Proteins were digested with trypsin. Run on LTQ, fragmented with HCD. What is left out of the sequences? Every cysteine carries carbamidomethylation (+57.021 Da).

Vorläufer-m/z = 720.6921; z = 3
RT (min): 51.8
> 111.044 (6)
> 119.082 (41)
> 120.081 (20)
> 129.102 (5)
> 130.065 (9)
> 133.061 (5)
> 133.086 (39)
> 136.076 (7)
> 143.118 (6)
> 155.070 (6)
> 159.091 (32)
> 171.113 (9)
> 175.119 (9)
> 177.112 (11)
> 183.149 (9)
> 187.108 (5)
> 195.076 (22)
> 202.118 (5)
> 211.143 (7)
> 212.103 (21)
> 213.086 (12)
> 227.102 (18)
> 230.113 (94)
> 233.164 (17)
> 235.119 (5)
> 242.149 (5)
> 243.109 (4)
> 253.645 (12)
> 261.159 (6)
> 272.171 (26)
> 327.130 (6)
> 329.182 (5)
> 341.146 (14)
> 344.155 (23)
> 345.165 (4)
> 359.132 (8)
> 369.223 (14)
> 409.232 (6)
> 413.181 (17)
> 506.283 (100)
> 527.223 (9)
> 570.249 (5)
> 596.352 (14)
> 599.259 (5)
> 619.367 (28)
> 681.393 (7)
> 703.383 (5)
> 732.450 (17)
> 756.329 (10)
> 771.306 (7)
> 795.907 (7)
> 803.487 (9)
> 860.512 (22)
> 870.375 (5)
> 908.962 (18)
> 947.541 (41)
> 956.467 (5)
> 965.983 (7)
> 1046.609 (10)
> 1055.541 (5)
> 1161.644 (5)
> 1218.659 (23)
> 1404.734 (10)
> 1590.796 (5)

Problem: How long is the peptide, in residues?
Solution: Number of residues: 19.

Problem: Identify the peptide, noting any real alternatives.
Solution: TQNPEWWGDVSGALLPHPR
Reliability: 99%
Other candidates: nothing close

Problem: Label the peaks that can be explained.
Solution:
- y1, 175.119
- y2, 272.171
- y3, 409.232
- y4, 506.283
- y4++, 253.645
- y5, 619.367
- y6, 732.450
- y7, 803.487
- y8, 860.512
- y9, 947.541
- y10, 1046.609
- y11, 1161.644
- y12, 1218.659
- y13, 1404.734
- y14++, 795.907
- y16++, 908.962
- y17++, 965.983
- b2, 230.113
- b3, 344.155
- b5, 570.249
- b6, 756.329
- b2-H2O, 212.103
- b2-NH3, 213.086
- b3-NH3, 327.130
- a2, 202.118
- internal-LP-CO, 183.149
- internal-VS, 187.108
- internal-LP, 211.143
- internal-PE, 227.102
- internal-PH, 235.119
- internal-GAL, 242.149
- internal-QN, 243.109
- internal-SGAL, 329.182
- internal-NPE, 341.146
- internal-WGD, 359.132
- internal-PEW, 413.181
- internal-NPEW, 527.223
- internal-PEWW, 599.259
- internal-PEWWGD, 771.306
- immonium W, 159.091

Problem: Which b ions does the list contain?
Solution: b2, b3, b5 and b6.